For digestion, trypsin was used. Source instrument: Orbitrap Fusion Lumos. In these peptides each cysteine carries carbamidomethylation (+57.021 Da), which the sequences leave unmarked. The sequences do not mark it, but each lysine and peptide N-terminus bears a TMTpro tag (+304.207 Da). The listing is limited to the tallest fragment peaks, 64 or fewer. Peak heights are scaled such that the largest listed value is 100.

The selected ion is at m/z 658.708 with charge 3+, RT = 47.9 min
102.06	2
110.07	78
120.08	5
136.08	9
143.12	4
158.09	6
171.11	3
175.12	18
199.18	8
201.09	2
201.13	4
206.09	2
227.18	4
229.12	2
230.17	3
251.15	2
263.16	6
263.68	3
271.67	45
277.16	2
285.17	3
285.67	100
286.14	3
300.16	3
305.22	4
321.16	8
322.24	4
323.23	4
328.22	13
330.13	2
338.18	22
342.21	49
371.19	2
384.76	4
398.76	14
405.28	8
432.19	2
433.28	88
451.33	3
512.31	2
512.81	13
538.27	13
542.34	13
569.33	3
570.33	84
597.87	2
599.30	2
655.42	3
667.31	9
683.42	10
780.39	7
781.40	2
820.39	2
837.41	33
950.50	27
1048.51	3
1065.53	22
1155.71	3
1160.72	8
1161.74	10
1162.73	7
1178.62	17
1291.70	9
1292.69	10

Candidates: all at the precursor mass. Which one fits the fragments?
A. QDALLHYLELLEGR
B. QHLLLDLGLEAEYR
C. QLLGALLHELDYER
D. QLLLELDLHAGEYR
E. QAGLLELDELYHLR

Answer B: QHLLLDLGLEAEYR. Tally of matched b and y ions: 2 for A, 18 for B, 2 for C, 3 for D and 2 for E.

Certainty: secure, 99%
Fragment annotation: {"285.67": "b2^2", "433.28": "b1", "570.33": "b2", "110.07": "Imm-H", "342.21": "b3^2", "837.41": "y7", "950.50": "y8", "338.18": "y2", "1065.53": "y9", "175.12": "y1", "1178.62": "y10", "398.76": "b4^2", "542.34": "a2", "538.27": "y4", "512.81": "b6^2", "1292.69": "y11 iso1", "683.42": "b3", "1291.70": "y11", "136.08": "Imm-Y", "667.31": "y5", "199.18": "internal LL-CO", "321.16": "y2-NH3", "405.28": "a1", "780.39": "y6", "158.09": "y1-NH3", "305.22": "tag ion", "143.12": "internal LG-CO", "227.18": "internal LL", "201.13": "internal LD-CO", "171.11": "internal LG", "300.16": "internal GLE", "655.42": "a3", "286.14": "internal DLG", "251.15": "internal HL", "229.12": "internal LD", "201.09": "internal EA", "277.16": "b2-NH3^2", "330.13": "internal EAE", "820.39": "y7-NH3", "102.06": "Imm-E", "597.87": "b8^2"}